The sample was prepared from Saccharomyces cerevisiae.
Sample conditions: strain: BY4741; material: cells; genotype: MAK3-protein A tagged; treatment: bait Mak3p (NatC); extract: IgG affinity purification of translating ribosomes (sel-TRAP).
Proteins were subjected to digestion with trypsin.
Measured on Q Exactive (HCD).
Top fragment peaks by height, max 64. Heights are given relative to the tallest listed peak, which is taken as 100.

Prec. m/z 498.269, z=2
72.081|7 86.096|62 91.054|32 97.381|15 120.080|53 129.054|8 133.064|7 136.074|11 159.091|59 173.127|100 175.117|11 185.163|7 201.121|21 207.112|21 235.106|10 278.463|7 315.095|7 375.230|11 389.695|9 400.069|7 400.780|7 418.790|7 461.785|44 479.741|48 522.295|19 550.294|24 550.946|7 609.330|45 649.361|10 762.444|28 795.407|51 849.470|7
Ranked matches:
#1 SLWSFSLR | secure
PTMs: none; Theoretical neutral mass: 994.5236 Da; Protein match: U3 small nucleolar RNA-associated protein 21 (UTP21, Q06078); Residues: 374-381; Residues whose order the peaks leave open: S1-L2, S6-L7
What each peak is: [(86.096, "imm L/I"), (120.080, "imm F"), (159.091, "imm W"), (173.127, "a_2"), (175.117, "y_1"), (201.121, "b_2"), (207.112, "int SF-CO"), (235.106, "int SF"), (375.230, "y_3"), (389.695, "y_6-NH3^2"), (522.295, "y_4"), (609.330, "y_5"), (795.407, "y_6")]